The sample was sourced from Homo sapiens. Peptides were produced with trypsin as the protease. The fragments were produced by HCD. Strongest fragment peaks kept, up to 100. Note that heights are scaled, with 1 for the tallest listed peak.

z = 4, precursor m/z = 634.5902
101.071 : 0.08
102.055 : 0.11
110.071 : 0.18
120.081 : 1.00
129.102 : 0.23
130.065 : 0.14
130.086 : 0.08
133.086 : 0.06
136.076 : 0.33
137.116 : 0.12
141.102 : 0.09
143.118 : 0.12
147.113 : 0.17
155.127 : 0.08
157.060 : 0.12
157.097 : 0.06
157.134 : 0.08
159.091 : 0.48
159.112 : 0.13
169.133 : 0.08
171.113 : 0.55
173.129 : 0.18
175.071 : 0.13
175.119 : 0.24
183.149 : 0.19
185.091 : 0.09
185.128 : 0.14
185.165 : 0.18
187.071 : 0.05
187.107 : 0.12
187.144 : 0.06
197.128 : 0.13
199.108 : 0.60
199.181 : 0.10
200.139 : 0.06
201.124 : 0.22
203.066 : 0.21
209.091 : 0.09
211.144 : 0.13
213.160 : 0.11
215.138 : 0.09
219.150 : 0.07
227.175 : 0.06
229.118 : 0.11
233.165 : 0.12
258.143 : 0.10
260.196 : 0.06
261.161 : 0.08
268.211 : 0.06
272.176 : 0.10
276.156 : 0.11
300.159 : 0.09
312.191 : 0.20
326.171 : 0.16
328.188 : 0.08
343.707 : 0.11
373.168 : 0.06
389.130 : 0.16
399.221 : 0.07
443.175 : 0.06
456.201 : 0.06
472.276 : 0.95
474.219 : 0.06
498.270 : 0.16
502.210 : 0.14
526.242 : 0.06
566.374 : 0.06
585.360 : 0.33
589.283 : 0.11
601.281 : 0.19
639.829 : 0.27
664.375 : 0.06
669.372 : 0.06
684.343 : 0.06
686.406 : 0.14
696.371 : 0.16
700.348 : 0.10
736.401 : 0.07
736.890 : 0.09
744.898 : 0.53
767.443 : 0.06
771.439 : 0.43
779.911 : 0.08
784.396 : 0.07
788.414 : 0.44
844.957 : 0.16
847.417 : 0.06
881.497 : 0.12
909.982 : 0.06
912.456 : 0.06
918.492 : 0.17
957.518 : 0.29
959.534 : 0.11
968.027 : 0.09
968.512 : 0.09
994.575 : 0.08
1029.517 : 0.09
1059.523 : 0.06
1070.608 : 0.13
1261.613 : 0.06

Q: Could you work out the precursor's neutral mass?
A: The value is 2534.332 Da, the product of (m/z − 1.00728) and 4.

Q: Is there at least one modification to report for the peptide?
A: None.

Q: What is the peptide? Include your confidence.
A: SDADLVVFLSPLTTFQDQLNRR
Est. probability: 0.99

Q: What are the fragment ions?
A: 175.119 is y1 | 686.406 is y5 | 343.707 is y5(2+) | 639.829 is y10(2+) | 696.371 is y11(2+) | 744.898 is y12(2+) | 788.414 is y13(2+) | 844.957 is y14(2+) | 918.492 is y15(2+) | 968.027 is y16(2+) | 203.066 is b2 | 389.130 is b4 | 502.210 is b5 | 601.281 is b6 | 700.348 is b7 | 847.417 is b8 | 669.372 is y5-NH3 | 784.396 is y6-NH3 | 912.456 is y7-NH3 | 1059.523 is y8-NH3 | 1261.613 is y10-NH3 | 909.982 is y15-NH3(2+) | 1029.517 is b10-H2O | 175.071 is a2 | 474.219 is a5 | 312.191 is internal PLT | 328.188 is internal DLV | 399.221 is internal ADLV | 101.071 is immonium Q | 120.081 is immonium F

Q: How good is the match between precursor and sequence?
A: Calculated m/z: 634.5855; error: +7.4 ppm.

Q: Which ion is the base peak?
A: The peak at m/z 120.081 is assigned to immonium F, which represents the immonium ion of phenylalanine.

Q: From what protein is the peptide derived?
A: 2'-5'-oligoadenylate synthase 1 (OAS1, P00973), residues 74 to 95.

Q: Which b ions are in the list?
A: b2, b4, b5, b6, b7 and b8.